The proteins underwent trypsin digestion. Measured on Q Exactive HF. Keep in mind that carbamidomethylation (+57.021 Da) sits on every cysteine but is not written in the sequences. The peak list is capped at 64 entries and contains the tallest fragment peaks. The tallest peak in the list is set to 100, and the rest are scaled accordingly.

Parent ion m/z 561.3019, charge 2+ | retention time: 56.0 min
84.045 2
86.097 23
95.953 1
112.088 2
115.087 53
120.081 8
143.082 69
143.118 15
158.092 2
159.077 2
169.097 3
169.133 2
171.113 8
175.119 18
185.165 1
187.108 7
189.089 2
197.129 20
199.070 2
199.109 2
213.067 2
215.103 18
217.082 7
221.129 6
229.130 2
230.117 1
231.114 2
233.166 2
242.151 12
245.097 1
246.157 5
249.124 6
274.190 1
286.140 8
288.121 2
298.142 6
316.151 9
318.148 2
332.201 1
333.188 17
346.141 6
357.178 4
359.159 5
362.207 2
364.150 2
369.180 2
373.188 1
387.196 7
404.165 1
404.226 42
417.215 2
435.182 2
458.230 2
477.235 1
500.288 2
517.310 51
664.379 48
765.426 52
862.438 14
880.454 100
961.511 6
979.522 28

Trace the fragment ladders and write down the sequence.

With m/z 561.3019 and charge 2+, the precursor has a neutral mass of 1120.589 Da.

y ions: C-terminus first, starting mass water plus a proton (19.018):
y1 175.119: +156.101 = R
y2 246.157: +71.038 = A
y3 333.188: +87.031 = S
y4 404.226: +71.038 = A
y5 517.310: +113.084 = L/I
y6 664.379: +147.069 = F
y7 765.426: +101.047 = T
y8 880.454: +115.028 = D
y9 979.522: +99.068 = V
From: last y ion; to: whole peptide (MH+); difference: 142.07 = perhaps A + A

b ladder, starting at 1.007 for a proton, read from the N-terminus:
b2 143.082: +142.075 = perhaps A + A
b3 242.151: +99.069 = V
b4 357.178: +115.027 = D
b5 458.230: +101.052 = T

Putting the steps together: {142.075}VDTFLASAR. This is not a full sequence. Any L could be I.

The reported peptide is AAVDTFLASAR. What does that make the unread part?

- AA: calculated 142.074, observed 142.075
The whole peptide comes to 1120.588 Da, against 1120.589 measured.

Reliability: 99%
Fragment matches: y1 (175.119) | y2 (246.157) | y3 (333.188) | y4 (404.226) | y5 (517.310) | y6 (664.379) | y7 (765.426) | y8 (880.454) | y9 (979.522) | b2 (143.082) | b3 (242.151) | b4 (357.178) | b5 (458.230) | y1-17 (158.092) | y2-17 (229.130) | y4-17 (387.196) | y5-17 (500.288) | y8-18 (862.438) | y9-18 (961.511) | a2 (115.087) | int AV-28 (143.118) | int AS (159.077) | int AV (171.113) | int VD-28 (187.108) | int DT-28 (189.089) | int DT-18 (199.070) | int VD (215.103) | int DT (217.082) | int TF-28 (221.129) | int TF-18 (231.114) | int TF (249.124) | int AVD (286.140) | int VDT-18 (298.142) | int VDT (316.151) | int DTF-18 (346.141) | int TFL (362.207) | int DTF (364.150) | int DTFL (477.235) | L/I immonium (86.097) | R-17 immonium (112.088) | F immonium (120.081)